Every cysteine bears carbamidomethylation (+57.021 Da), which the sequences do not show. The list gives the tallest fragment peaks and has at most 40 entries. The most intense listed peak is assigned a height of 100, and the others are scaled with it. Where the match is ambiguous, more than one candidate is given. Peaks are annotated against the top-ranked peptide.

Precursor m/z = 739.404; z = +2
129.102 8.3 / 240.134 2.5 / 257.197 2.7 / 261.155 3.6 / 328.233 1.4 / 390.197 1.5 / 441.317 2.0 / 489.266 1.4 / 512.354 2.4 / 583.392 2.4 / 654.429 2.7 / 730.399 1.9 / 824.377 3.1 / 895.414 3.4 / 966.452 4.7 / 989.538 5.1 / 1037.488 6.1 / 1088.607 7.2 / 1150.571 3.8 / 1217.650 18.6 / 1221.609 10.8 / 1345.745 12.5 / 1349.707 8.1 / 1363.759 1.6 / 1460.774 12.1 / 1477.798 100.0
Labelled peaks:
b2 257.197
y2 261.155
b3 328.233
y3 390.197
b4 441.317
y4 489.266
b5 512.354
b6 583.392
b7 654.429
prec-H2O++ 730.399
y7 824.377
y8 895.414
y9 966.452
b10 989.538
y10 1037.488
b11 1088.607
y11 1150.571
b12 1217.650
y12 1221.609
b13 1345.745
y13 1349.707
prec 1477.798
ID: KKALAAAGYDVEKN (confidence 0.99)
Formula: C65H108N18O21
Precursor neutral mass: 1476.793 Da

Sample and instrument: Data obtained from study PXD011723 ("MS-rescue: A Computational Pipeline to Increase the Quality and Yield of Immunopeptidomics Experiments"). Sample organism: Homo sapiens. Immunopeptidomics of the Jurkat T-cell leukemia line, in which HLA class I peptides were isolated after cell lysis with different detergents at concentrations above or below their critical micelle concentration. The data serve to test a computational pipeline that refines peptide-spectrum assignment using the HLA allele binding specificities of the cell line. Detergent lysis, W6/32 anti-HLA class I immunoprecipitation, acid elution, reversed-phase prefractionation pooled into two fractions (odd/even), nano-UPLC-MS/MS on Orbitrap Fusion Lumos, unspecific cleavage, label-free. Sample details: strain: Jurkat; material: cells; health: T-cell acute lymphoblastic leukemia; treatment: lysis with sodium deoxycholate; dose: 0.25% (w/v); extract: HLA class I immunoprecipitation (W6/32); fraction: pooled odd fractions. Undigested sample; no protease applied. Note that the instrument was Orbitrap Fusion Lumos.